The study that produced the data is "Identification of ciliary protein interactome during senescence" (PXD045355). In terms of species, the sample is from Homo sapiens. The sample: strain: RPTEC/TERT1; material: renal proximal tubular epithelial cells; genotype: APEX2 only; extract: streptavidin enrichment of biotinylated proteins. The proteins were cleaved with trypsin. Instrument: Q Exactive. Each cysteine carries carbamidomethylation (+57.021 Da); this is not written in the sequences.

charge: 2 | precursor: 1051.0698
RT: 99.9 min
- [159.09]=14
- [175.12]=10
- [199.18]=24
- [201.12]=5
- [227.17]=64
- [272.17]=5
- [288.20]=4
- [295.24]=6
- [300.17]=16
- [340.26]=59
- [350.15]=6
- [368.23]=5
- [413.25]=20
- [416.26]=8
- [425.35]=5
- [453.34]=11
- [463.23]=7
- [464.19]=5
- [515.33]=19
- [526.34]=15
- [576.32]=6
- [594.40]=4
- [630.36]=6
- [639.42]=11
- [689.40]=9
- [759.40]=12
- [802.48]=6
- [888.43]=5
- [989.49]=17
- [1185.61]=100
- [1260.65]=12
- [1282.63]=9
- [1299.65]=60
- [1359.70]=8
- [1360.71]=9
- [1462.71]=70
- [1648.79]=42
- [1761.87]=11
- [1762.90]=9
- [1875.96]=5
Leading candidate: LILLWYNPVTEEDVQLR (0.99)
Mods: none
Molecular formula: C98H153N23O28
Explained intensity: 91%
Protein: Condensin complex subunit 3 (NCAPG, Q9BPX3)
Location: 733-749
Measured neutral mass: 2100.125 Da
Residues whose order the peaks leave open: P8-V9
Annotated peaks:
175.12	y1 +R
288.20	y2 +L
416.26	y3 +Q
515.33	y4 +V
630.36	y5 +D
759.40	y6 +E
888.43	y7 +E
989.49	y8 +T
1185.61	y10 +PV
1299.65	y11 +N
1462.71	y12 +Y
1648.79	y13 +W
1761.87	y14 +L
227.17	b2 +LI
340.26	b3 +L
453.34	b4 +L
639.42	b5 +W
802.48	b6 +Y
1282.63	y11-NH3
199.18	a2
425.35	a4
201.12	internal VT
272.17	internal LW-CO
300.17	internal LW
350.15	internal WY
413.25	internal LLW
463.23	internal LWY
464.19	internal WYN
526.34	internal ILLW
576.32	internal LLWY
159.09	imm W